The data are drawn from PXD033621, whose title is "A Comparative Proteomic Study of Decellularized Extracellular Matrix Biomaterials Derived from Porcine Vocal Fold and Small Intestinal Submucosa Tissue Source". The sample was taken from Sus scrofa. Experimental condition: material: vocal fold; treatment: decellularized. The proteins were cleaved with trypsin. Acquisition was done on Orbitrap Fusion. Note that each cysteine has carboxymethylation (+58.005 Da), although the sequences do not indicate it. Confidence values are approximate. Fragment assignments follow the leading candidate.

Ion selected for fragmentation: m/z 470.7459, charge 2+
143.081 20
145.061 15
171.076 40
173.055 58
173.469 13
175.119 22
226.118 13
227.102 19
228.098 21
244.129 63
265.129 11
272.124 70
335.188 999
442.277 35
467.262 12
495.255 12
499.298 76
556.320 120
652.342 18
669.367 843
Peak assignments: y1 175.12, y4 442.28, y5 499.30, y6 556.32, y7 669.37, y7^2+ 335.19, b2 173.06, b3 272.12, y7-NH3 652.34, a2 145.06, a3 244.13, internal P(ox)G-CO 143.08, internal P(ox)G 171.08, internal P(ox)GG 228.10, internal P(ox)GGPGL 495.26
Peptide: DGVP(ox)GGPGLR [90%]
Chemical formula: C39H65N13O14
Mass error: -0.2 ppm
Intensity explained: 97%
Bond coverage: 6 of 9
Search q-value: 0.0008
From protein: Collagen type III alpha 1 chain (COL3A1, A0A8D2BLC3)
Protein positions: 533-542